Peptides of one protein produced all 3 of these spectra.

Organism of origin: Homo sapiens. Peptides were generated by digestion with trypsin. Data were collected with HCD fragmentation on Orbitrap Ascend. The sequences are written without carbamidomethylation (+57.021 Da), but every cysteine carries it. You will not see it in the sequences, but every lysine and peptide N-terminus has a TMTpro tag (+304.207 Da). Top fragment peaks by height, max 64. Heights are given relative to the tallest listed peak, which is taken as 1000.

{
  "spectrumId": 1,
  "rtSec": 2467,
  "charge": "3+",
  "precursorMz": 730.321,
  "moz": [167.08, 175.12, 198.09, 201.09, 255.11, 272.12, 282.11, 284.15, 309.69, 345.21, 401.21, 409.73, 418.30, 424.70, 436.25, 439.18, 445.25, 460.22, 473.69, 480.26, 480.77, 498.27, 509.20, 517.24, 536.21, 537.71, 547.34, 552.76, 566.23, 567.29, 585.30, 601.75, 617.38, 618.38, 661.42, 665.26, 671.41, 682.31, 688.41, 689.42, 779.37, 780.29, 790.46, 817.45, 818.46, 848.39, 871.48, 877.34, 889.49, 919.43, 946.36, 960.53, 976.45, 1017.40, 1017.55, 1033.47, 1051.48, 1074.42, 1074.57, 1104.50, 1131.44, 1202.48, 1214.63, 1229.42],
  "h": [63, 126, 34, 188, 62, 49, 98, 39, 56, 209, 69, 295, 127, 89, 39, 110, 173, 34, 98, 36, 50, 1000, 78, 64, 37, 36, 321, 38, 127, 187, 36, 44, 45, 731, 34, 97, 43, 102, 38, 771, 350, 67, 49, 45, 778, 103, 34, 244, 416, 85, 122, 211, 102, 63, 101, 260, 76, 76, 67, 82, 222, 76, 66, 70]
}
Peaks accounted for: {"175.12": "y1", "201.09": "internal EA", "272.12": "internal EAA", "284.15": "y5-H3PO4++", "401.21": "y3", "418.30": "b1", "439.18": "y7++", "473.69": "y8-H3PO4++", "480.26": "y4-H2O", "498.27": "y4", "509.20": "y9-H3PO4++", "537.71": "y10-H3PO4++", "547.34": "b2", "566.23": "y11-H3PO4++", "567.29": "y5-H3PO4", "601.75": "y12-H3PO4++", "618.38": "b3", "661.42": "a4", "665.26": "y5", "671.41": "b4-H2O", "682.31": "y6-H3PO4", "689.42": "b4", "779.37": "y7-H3PO4", "780.29": "y6", "790.46": "a5", "818.46": "b5", "871.48": "b6-H2O", "877.34": "y7", "889.49": "b6", "946.36": "y8-H3PO4", "960.53": "b7", "1017.40": "y9-H3PO4", "1017.55": "b8", "1074.42": "y10-H3PO4", "1074.57": "b9", "1131.44": "y11-H3PO4", "1202.48": "y12-H3PO4", "1214.63": "b11-H3PO4", "1229.42": "y11"}
Top hit: LEAAEAAGGAS(+79.97)PDS(+79.97)PPER (confident, 99%)

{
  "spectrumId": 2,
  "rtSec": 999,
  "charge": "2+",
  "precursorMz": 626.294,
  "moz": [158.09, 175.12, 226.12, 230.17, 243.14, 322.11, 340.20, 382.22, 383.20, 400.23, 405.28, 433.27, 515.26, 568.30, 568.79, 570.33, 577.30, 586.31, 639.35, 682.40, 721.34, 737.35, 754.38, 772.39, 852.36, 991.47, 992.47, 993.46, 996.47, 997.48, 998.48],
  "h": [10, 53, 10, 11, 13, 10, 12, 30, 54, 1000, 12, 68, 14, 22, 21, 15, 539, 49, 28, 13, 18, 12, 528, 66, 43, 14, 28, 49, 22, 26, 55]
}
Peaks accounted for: {"158.09": "y1-NH3", "175.12": "y1", "226.12": "internal PGA", "382.22": "y4-H2O", "383.20": "y4-NH3", "400.23": "y4", "405.28": "a1", "433.27": "b1", "515.26": "y5", "570.33": "b2", "577.30": "precursor-H3PO4++", "639.35": "b3-H3PO4", "721.34": "y7-H3PO4", "754.38": "b4-H3PO4", "852.36": "b4"}
Top hit: QHS(+79.97)DPGAR (confident, 99%)

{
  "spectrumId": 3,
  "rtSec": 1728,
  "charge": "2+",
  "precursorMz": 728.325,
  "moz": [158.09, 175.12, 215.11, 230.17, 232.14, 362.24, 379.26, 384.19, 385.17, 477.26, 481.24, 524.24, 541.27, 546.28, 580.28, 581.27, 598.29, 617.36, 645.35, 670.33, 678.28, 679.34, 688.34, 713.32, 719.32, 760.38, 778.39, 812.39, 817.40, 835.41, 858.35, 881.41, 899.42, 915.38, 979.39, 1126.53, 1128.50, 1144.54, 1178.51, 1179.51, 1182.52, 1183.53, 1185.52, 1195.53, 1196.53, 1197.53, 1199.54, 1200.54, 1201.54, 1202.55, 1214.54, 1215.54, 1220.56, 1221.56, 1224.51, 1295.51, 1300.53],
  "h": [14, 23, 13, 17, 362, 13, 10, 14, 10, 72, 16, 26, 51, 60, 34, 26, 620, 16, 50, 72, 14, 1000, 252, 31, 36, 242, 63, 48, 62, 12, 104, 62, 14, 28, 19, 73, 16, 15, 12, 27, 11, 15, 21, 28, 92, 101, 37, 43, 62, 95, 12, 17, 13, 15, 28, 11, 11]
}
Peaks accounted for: {"158.09": "y1-NH3", "175.12": "y1", "215.11": "y2-NH3", "232.14": "y2", "362.24": "b1", "477.26": "b2", "524.24": "y5-NH3", "541.27": "y5", "546.28": "b3-H3PO4", "580.28": "y6-H2O", "581.27": "y6-NH3", "598.29": "y6", "645.35": "b4-H3PO4", "679.34": "precursor-H3PO4++", "713.32": "y7", "719.32": "precursor-H2O++", "760.38": "b5-H3PO4", "812.39": "y8", "817.40": "b6-H3PO4", "858.35": "b5", "881.41": "y9-H3PO4", "915.38": "b6", "979.39": "y9", "1126.53": "b9-H3PO4", "1224.51": "b9"}
Top hit: GDS(+79.97)VDGPPDGR (confident, 99%)

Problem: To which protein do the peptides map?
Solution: Voltage-dependent calcium channel beta subunit-associated regulatory protein (CBARP, Q8N350).

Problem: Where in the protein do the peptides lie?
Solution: LEAAEAAGGASPDSPPER (386-403), QHSDPGAR (586-593), GDSVDGPPDGR (619-629).

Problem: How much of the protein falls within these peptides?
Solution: The protein has 705 residues and they cover 37 of them (5%).